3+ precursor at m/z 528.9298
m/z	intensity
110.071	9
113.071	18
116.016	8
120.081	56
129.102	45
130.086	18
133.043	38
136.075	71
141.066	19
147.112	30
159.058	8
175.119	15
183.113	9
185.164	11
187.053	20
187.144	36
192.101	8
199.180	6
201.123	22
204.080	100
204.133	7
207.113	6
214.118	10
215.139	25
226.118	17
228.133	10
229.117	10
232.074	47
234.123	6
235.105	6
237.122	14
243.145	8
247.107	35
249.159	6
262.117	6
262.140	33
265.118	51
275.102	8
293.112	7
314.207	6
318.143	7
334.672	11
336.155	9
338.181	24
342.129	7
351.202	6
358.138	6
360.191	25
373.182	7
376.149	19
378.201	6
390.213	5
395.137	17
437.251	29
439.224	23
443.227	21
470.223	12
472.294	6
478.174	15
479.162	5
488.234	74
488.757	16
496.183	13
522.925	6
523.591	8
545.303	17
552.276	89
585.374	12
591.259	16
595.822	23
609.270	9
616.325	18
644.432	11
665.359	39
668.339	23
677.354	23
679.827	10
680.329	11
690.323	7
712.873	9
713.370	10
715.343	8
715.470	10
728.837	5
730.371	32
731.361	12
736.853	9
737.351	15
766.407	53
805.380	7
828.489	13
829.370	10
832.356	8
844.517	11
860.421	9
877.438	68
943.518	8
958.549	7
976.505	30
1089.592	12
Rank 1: C[Carbamidomethyl]AYTLVFNKPEDK, very strong
Modifications: carbamidomethylation on C1 | Molecular formula: C71H109N17O22S | Error: +1.4 ppm | Bond coverage: 11 of 12 | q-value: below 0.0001 | Source protein: Ubiquitin-ribosomal protein eS31 fusion protein (NEZAVI_LOCUS2952, A0A9P0E8I5) | Position in protein: 144-156 | Organism: Nezara viridula
Fragment matches: 147.112 (y1), 262.140 (y2), 488.234 (y4), 616.325 (y5), 730.371 (y6), 877.438 (y7), 439.224 (y7^2), 976.505 (y8), 488.757 (y8^2), 1089.592 (y9), 545.303 (y9^2), 595.822 (y10^2), 677.354 (y11^2), 712.873 (y12^2), 232.074 (b2), 395.137 (b3), 496.183 (b4), 609.270 (b5), 129.102 (y1-H2O), 130.086 (y1-NH3), 470.223 (y4-H2O), 478.174 (b4-H2O), 591.259 (b5-H2O), 690.323 (b6-H2O), 133.043 (a1), 204.080 (a2), 522.925 (parent-H2O^3), 187.144 (internal TL-CO), 207.113 (internal AY-CO), 215.139 (internal TL), 234.123 (internal FN-CO), 235.105 (internal AY), 237.122 (internal YT-CO), 243.145 (internal NK), 247.107 (internal YT-H2O), 262.117 (internal FN), 265.118 (internal YT), 314.207 (internal TLV), 318.143 (internal AYT-H2O), 336.155 (internal AYT), 342.129 (internal PED), 360.191 (internal YTL-H2O), 378.201 (internal YTL), 390.213 (internal FNK), 120.081 (imm(F)), 136.075 (imm(Y)), 713.370 (y12^2 13C)
Apparently also in the isolation window: EYTLDVYR, charge 2, m/z 529.76; its peaks: 175.119 (y1), 293.112 (b2), 338.181 (y2), 437.251 (y3), 552.276 (y4), 665.359 (y5), 766.407 (y6)

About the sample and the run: The sample comes from Nezara viridula. Digestion was done with trypsin. Data acquired on Q Exactive Plus.